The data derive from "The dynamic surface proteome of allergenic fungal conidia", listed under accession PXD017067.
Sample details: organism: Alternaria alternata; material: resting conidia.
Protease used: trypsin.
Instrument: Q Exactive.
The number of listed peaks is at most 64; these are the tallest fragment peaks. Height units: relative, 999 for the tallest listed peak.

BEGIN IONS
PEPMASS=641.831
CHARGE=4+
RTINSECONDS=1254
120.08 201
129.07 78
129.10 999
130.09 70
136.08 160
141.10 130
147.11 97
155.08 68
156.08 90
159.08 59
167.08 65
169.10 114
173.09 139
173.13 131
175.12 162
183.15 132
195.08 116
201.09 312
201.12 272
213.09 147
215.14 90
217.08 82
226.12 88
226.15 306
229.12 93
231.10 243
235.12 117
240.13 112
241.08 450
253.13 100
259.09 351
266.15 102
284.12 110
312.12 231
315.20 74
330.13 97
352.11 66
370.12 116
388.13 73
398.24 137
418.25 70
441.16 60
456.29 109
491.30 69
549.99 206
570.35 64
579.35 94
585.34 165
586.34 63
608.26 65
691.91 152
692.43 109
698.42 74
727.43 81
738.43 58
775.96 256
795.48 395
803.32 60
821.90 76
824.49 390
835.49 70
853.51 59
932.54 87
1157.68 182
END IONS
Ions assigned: int. AP-CO = 141.10, int. AP = 169.10, int. EA-CO = 173.09, y1 = 175.12, int. EA = 201.09, int. PK = 226.15, a2 = 231.10, int. HP = 235.12, b2-H2O = 241.08, b2 = 259.09, int. APP = 266.15, b3-H2O = 312.12, b3 = 330.13, int. EEE-H2O = 370.12, int. EEE = 388.13, y7²⁺ = 398.24, b4-H2O = 441.16, y4 = 456.29, int. PPAPK = 491.30, y15³⁺ = 549.99, y10-H2O²⁺ = 570.35, y10²⁺ = 579.35, y5 = 585.34, y12²⁺ = 691.91, y6 = 698.42, y13²⁺ = 727.43, y14²⁺ = 775.96, y7 = 795.48, y15²⁺ = 824.49, y8 = 932.54, y10 = 1157.68
Suggested sequence: EEAEEEEAPPAPKPKHPLEALPR - 0.99
Chemical formula: C113H178N30O38
Calculated mass: 2563.2918 Da
Share of listed intensity explained: 57%
Cleavages seen: 13 of 22
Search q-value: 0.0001
Precursor neutral mass: 2563.295 Da
Termini: one end was not made by the enzyme
Residues the ladder does not order: E4-A8, P12-K13, P14-K15, A20-P22